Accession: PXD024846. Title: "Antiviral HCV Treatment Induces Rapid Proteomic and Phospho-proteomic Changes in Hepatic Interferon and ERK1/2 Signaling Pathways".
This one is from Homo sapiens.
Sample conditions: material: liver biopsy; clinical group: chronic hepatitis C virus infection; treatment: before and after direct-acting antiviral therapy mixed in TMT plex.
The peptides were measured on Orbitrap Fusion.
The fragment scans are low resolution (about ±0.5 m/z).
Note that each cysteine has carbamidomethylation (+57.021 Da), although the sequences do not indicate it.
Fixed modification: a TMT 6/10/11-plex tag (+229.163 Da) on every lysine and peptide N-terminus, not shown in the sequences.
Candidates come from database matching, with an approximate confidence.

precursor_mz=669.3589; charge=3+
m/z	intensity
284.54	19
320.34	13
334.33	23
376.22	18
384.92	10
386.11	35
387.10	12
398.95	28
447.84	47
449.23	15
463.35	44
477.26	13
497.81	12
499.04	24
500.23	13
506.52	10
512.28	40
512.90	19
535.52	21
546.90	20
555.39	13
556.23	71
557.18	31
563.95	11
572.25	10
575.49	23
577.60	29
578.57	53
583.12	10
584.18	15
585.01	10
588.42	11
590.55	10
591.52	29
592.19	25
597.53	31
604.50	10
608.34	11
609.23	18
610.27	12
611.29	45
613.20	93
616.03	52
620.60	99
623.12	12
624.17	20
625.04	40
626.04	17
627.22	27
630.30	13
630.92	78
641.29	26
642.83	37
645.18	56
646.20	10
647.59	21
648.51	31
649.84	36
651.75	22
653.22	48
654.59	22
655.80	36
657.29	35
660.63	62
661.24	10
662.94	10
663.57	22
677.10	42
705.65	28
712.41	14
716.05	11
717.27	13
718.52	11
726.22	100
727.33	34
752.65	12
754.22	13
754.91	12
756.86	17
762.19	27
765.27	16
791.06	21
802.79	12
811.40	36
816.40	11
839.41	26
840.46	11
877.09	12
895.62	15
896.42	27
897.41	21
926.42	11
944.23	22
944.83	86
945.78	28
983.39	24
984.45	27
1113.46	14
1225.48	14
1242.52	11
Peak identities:
y8 or b11++: 726.22
y6: 556.23
b5++: 447.84
b6-H3PO4++: 463.35
b11-H3PO4++: 677.10
b6++: 512.28
y16++ or b13++: 811.40
y4: 386.11
y6 isotope: 557.18
y10: 896.42
y9 or b14++: 839.41
y5: 499.04
y11: 983.39
parent-H2O+++: 663.57
b3-H3PO4++: 284.54
b4: 765.27
b8++: 584.18
y15++ or b12++: 754.22
y4 isotope: 387.10
Likeliest peptide: RLS(+79.97)VEESGLGLGLGPGR
Confidence: 99%
Chemical formula: C80[13C]4H146N24[15N]O29P; Intensity explained: 25%; Observed mass: 2005.055 Da; Order not shown by the fragments: R1-V4, L9-L11, G14-R17